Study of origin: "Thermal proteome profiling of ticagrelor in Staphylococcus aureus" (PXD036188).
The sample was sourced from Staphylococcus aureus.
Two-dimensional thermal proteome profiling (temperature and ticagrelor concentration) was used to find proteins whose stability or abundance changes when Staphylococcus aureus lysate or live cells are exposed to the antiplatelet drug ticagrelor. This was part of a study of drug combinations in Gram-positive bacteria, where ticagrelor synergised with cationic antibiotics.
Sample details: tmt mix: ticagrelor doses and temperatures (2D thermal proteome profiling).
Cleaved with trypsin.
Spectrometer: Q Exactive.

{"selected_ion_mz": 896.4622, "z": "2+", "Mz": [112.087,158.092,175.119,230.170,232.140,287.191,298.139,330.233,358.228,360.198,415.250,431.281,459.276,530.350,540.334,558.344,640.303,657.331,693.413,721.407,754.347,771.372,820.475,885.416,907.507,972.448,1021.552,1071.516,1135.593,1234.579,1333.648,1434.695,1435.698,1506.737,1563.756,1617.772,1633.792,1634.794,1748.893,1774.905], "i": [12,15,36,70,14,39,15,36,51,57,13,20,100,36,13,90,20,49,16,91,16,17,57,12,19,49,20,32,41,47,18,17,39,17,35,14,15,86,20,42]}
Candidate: [TMT6plex]-GATVYVSNNPAEQGR, probability 99%
Molecular formula: C73[13C]4H123N22[15N]O26 | Calculated mass: 1790.9114 Da | Error: -0.9 ppm | Matched intensity: 80% | Cleavages seen: 12 of 14 | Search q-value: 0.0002 | Measured neutral mass: 1790.910 Da | Residues the ladder does not order: P10-E12
Annotated peaks:
m/z 112.09: immonium R-NH3
m/z 158.09: y1-NH3
m/z 175.12: y1
m/z 230.17: cleaved tag
m/z 232.14: y2
m/z 287.19: b1
m/z 298.14: internal PAE
m/z 330.23: a2
m/z 358.23: b2
m/z 360.20: y3
m/z 431.28: a3
m/z 459.28: b3
m/z 530.35: a4
m/z 540.33: b4-H2O
m/z 558.34: b4
m/z 640.30: y6-NH3
m/z 657.33: y6
m/z 693.41: a5
m/z 721.41: b5
m/z 754.35: y7-NH3
m/z 771.37: y7
m/z 820.48: b6
m/z 885.42: y8
m/z 907.51: b7
m/z 972.45: y9
m/z 1021.55: b8
m/z 1071.52: y10
m/z 1135.59: b9
m/z 1234.58: y11
m/z 1333.65: y12
m/z 1434.70: y13